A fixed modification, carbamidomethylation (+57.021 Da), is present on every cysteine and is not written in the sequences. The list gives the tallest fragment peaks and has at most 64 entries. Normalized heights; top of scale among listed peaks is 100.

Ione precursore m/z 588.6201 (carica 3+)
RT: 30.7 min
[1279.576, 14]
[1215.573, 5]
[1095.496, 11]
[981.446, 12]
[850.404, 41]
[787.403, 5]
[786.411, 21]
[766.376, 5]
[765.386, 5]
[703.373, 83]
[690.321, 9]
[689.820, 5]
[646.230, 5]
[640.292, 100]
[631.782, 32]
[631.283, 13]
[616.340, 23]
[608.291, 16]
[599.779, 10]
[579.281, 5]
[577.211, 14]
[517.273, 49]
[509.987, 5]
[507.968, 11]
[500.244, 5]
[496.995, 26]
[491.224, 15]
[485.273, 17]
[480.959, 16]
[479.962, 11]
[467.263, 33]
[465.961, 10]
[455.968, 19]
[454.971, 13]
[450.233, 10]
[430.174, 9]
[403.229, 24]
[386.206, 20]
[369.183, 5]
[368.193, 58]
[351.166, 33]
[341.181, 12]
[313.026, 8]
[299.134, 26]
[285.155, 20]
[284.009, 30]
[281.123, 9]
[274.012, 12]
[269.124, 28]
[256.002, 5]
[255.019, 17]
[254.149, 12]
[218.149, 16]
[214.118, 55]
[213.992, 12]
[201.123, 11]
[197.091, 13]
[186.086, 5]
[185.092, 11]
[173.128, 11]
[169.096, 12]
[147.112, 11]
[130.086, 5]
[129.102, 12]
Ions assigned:
147.112: y1 +K
218.149: y2 +A
403.229: y4 +GQ
517.273: y5 +N
616.340: y6 +V
703.373: y7 +S
850.404: y8 +M(ox)
981.446: y9 +M
491.224: y9^2+
1095.496: y10 +N
1279.576: y12 +PS
640.292: y12^2+
689.820: y13^2+ +V
214.118: b2 +VN
285.155: b3 +A
386.206: b4 +T
485.273: b5 +V
129.102: y1-H2O
130.086: y1-NH3
201.123: y2-NH3
500.244: y5-NH3
786.411: y8-CH4SO
1215.573: y12-CH4SO
608.291: y12-CH4SO^2+
631.283: y12-H2O^2+
631.782: y12-NH3^2+
197.091: b2-NH3
368.193: b4-H2O
467.263: b5-H2O
765.386: b8-H2O
766.376: b8-NH3
185.092: internal PS
186.086: internal NA
281.123: internal PSN-H2O
299.134: internal PSN
430.174: internal PSNM
577.211: internal PSNMM(ox)
690.321: y13^2+ 13C
Interpretation: VNATVPSNMM(ox)SVNGQAK
Assignment confidence: 99%
Modified residues: oxidation on M10; Chemical formula: C71H122N22O26S2; Calculated monoisotopic mass: 1762.8342 Da; Error: +2.4 ppm; Bonds covered: 13 of 16; Protein's organism: Homo sapiens; Order not shown by the fragments: V1-N2, P6-S7, G14-Q15

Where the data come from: The sample was obtained from Homo sapiens. Cleavage enzyme: trypsin. The technique used to fragment the peptides was HCD.